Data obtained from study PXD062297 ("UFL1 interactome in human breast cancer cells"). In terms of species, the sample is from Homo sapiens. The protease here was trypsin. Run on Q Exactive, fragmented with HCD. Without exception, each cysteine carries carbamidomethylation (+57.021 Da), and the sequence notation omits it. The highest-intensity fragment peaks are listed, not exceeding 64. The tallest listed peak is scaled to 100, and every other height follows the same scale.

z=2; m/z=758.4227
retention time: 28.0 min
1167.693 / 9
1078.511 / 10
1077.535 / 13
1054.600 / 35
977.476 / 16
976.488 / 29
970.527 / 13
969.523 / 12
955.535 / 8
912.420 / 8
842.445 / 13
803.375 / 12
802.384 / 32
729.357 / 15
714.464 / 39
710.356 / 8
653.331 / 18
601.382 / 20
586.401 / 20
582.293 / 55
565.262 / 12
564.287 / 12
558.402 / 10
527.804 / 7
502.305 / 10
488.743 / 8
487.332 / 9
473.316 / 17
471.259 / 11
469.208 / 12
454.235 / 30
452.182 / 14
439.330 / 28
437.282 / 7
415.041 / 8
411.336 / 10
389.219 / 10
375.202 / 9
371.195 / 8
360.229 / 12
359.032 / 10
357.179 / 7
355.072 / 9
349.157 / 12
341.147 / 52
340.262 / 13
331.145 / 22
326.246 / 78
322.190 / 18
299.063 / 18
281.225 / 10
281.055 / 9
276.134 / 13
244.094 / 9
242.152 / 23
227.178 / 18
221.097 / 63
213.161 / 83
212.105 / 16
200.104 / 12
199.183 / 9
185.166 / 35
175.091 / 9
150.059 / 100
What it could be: {"VLLLFQPNELQAM": 0.99}
Formula: C70H114N16O19S; Calculated monoisotopic mass: 1514.8167 Da; Precursor mass error: +9.3 ppm; Share of listed intensity explained: 71%; Backbone bonds with an ion: 9 of 12; From protein: Probable E3 ubiquitin-protein ligase HERC4 (HERC4, Q5GLZ8); Taxon: Homo sapiens; Observed mass: 1514.831 Da; Specificity: one end was not made by the enzyme; Order taken from the database: V1-L2, P7-E9
Assignments: 150.059 (y1), 221.097 (y2), 349.157 (y3), 802.384 (y7), 213.161 (b2), 326.246 (b3), 439.330 (b4), 586.401 (b5), 714.464 (b6), 1054.600 (b9), 1167.693 (b10), 331.145 (y3-H2O), 185.166 (a2), 411.336 (a4), 558.402 (a5), 199.183 (internal LL-CO), 200.104 (internal QA), 212.105 (internal PN), 227.178 (internal LL), 242.152 (internal LQ), 244.094 (internal NE), 276.134 (internal FQ), 340.262 (internal LLL), 341.147 (internal PNE), 357.179 (internal NEL), 371.195 (internal ELQ), 389.219 (internal LFQ), 454.235 (internal PNEL), 469.208 (internal QPNE), 487.332 (internal LLLF), 502.305 (internal LLFQ), 582.293 (internal PNELQ), 653.331 (internal PNELQA)